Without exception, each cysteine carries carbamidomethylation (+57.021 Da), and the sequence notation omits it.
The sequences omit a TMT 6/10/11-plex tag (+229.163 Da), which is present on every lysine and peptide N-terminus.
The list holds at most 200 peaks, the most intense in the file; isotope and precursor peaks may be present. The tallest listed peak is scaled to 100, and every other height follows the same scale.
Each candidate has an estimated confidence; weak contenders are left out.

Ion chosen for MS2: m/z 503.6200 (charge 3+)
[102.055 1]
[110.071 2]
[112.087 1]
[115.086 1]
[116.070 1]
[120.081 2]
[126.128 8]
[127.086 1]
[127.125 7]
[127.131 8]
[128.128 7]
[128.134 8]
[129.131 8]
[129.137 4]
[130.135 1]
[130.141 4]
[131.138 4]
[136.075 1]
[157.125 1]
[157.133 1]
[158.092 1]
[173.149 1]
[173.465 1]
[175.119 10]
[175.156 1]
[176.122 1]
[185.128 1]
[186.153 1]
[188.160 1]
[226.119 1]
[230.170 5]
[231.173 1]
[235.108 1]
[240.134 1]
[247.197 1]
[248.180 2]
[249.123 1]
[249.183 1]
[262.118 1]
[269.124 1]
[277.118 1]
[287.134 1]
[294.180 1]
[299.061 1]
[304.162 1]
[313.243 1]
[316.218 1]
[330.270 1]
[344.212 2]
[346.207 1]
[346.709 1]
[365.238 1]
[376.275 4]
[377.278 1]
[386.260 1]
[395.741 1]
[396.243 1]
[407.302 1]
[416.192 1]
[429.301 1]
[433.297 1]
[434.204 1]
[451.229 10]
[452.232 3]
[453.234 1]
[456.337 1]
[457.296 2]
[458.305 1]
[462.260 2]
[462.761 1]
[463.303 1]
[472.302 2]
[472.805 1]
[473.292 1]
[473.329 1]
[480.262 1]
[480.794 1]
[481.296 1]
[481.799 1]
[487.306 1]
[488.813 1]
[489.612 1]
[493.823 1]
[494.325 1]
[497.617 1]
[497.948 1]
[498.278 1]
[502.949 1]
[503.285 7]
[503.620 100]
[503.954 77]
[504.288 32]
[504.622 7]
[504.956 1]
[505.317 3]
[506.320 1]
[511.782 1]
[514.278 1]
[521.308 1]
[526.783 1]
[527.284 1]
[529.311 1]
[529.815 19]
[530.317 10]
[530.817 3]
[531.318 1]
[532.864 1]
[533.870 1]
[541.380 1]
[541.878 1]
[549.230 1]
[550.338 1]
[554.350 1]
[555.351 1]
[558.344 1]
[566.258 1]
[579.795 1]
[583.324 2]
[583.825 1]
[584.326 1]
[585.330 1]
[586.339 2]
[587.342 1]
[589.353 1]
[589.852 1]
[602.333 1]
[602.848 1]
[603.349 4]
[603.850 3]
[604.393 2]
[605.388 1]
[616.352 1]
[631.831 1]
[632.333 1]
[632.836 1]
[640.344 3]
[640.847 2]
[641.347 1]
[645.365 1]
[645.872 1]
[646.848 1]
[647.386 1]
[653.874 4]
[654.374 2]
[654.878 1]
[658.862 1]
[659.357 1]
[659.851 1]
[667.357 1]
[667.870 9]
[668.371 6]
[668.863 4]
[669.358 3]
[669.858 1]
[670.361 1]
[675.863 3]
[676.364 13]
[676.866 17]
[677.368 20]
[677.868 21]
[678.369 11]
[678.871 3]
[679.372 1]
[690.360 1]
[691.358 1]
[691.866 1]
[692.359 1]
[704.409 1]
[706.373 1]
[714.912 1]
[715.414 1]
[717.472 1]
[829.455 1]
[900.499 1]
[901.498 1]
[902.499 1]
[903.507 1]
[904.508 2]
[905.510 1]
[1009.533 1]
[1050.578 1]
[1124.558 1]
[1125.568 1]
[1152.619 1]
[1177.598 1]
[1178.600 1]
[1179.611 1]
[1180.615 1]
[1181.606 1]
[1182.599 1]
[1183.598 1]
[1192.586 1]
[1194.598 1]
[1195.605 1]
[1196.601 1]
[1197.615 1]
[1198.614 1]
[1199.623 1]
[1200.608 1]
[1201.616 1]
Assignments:
175.119: y1+
304.162: y2+
451.229: y3+
226.119: y3++
566.258: y4+
462.260: y5++
526.783: y6++
583.324: y7++
344.212: b1+
457.296: b2+
586.339: b3+
472.302: b4++
529.815: b5++
603.349: b6++
667.870: b7++
158.092: y1-NH3+
287.134: y2-NH3+
434.204: y3-NH3+
549.230: y4-NH3+
658.862: b7-H2O++
659.357: b7-NH3++
316.218: a1+
429.301: a2+
558.344: a3+
497.617: parent-H2O+++
497.948: parent-NH3+++
503.620: parent+++
584.326: EKD-H2O internal
602.333: EKD internal
715.414: LEKD internal
102.055: imm(E)
112.087: imm(R-NH3)
120.081: imm(F)
230.170: intact tag
126.128: reporter
127.125: reporter
127.131: reporter
128.128: reporter
128.134: reporter
129.131: reporter
129.137: reporter
130.135: reporter
130.141: reporter
131.138: reporter
176.122: y1+ isotope
231.173: intact tag isotope
452.232: y3+ isotope
453.234: y3+ 2nd isotope
462.761: y5++ isotope
472.805: b4++ isotope
498.278: parent-NH3+++ isotope
503.954: parent+++ isotope
504.288: parent+++ 2nd isotope
504.622: parent+++ 3rd isotope
530.317: b5++ isotope
530.817: b5++ 2nd isotope
531.318: b5++ 3rd isotope
583.825: y7++ isotope
585.330: EKD-H2O internal isotope
587.342: b3+ isotope
603.850: b6++ isotope
668.371: b7++ isotope
Best match: NLEKDFER, probability 99%
Calculated monoisotopic mass: 1507.8400 Da
Explained intensity: 67%
Source protein: Uncharacterized protein (CTHT_0014990, G0S1V7)
Residues: 723-730
Organism: Chaetomium thermophilum
Observed mass: 1507.838 Da

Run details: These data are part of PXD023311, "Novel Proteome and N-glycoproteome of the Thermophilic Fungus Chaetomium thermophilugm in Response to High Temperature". The sample comes from Thermochaetoides thermophila. Conditions of this sample: strain: CGMCC 3.17990; material: mycelium; medium: CCM medium; time: 3 days growth; temperature: 30, 50 and 55 °C mixed in one TMT set; fraction: 13. Digestion was done with trypsin. Fragmentation was carried out by HCD, with Q Exactive Plus as the instrument.